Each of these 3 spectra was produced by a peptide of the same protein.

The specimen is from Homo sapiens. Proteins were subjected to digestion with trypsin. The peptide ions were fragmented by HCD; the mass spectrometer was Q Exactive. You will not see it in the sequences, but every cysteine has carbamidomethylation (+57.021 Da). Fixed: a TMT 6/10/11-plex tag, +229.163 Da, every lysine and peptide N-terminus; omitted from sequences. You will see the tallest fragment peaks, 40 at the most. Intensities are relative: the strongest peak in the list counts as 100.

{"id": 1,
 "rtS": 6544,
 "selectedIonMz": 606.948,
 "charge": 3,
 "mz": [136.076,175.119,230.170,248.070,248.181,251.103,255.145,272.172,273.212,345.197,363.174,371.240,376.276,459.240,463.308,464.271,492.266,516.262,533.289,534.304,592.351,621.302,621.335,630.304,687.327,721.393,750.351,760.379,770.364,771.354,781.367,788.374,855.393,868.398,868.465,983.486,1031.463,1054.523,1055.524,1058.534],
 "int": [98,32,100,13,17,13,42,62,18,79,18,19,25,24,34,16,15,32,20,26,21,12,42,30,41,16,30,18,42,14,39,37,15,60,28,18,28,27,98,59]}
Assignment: DNGNGTYSCSYVPR (prob. 99%)
Fragment ions:
- 136.08: imm. Y
- 175.12: y1
- 230.17: cleaved tag
- 248.07: internal SC
- 251.10: internal YS
- 255.15: y2-NH3
- 272.17: y2
- 345.20: b1
- 371.24: y3
- 459.24: b2
- 516.26: b3
- 534.30: y4
- 621.34: y5
- 630.30: b4
- 687.33: b5
- 760.38: a6
- 770.36: b6-H2O
- 771.35: b6-NH3
- 781.37: y6
- 788.37: b6
- 868.40: y7
- 1031.46: y8

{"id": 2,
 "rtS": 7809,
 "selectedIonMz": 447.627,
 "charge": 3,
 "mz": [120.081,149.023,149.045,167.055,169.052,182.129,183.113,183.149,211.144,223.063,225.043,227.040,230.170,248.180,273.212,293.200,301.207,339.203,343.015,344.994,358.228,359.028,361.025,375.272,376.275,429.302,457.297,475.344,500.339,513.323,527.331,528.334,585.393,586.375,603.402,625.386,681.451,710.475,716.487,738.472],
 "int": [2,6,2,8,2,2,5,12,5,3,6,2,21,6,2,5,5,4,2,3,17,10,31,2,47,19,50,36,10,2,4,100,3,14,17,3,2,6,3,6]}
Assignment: AGVAPLQVK (prob. 99%)
Fragment ions:
- 183.15: internal PL-CO
- 211.14: internal PL
- 230.17: cleaved tag
- 273.21: a1
- 301.21: b1
- 339.20: internal PLQ
- 358.23: b2
- 376.28: y1
- 429.30: a3
- 457.30: b3
- 475.34: y2
- 500.34: a4
- 528.33: b4
- 585.39: y3-H2O
- 586.38: y3-NH3
- 603.40: y3
- 625.39: b5
- 710.48: a6
- 716.49: y4
- 738.47: b6

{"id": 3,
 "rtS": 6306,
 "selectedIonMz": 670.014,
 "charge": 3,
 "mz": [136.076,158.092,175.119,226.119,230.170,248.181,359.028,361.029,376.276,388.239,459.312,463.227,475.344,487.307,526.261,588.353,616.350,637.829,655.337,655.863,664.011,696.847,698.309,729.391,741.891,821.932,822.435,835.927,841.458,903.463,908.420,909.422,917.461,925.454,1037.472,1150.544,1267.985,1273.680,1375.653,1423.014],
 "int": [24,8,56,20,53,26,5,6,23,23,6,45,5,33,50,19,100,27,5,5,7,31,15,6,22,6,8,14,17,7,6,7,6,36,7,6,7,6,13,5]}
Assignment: GTVEPQLEARGDSTYR (prob. 99%)
Fragment ions:
- 136.08: imm. Y
- 158.09: y1-NH3
- 175.12: y1
- 226.12: internal PQ
- 230.17: cleaved tag
- 388.24: b2
- 459.31: a3
- 463.23: y8++
- 487.31: b3
- 526.26: y4
- 588.35: a4
- 616.35: b4
- 655.86: b10++
- 664.01: precursor-H2O+++
- 696.85: y12++
- 698.31: y6
- 741.89: b12++
- 835.93: b14++
- 841.46: b6
- 908.42: y8-NH3
- 917.46: b15++
- 925.45: y8
- 1037.47: y9-NH3
- 1150.54: y10-NH3
- 1375.65: y12-NH3

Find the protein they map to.
Filamin-A (FLNA, P21333).